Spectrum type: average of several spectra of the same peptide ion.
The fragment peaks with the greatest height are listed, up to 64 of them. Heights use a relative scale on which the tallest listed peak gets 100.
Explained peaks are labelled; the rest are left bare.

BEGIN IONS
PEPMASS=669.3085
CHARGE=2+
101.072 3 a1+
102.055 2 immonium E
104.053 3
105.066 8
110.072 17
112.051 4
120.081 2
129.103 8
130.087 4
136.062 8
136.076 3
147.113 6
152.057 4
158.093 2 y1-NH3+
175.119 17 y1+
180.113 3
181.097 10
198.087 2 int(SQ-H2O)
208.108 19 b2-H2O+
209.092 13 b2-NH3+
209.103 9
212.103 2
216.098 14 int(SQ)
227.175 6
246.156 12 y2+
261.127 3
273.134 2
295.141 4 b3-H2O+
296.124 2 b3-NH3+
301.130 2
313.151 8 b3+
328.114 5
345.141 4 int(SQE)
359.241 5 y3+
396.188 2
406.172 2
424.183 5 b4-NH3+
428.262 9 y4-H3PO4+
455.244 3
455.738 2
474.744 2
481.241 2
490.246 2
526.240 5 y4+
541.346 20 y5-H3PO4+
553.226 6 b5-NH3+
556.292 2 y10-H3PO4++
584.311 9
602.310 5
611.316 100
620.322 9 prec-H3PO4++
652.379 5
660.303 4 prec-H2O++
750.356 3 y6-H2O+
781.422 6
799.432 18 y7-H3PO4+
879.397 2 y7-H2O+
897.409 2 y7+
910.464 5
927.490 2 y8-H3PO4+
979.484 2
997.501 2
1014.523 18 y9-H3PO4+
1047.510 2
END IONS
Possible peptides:
- QPSQEELS[Phospho]IAR (99%)
Formula: C52H89N16O23P; Bond coverage: 6 of 10; From protein: NAD(P)H dehydrogenase (quinone) (wrbA, P0A8G6); Residues: 173-183

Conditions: Species sampled: Escherichia coli. Fragment ions were generated by HCD.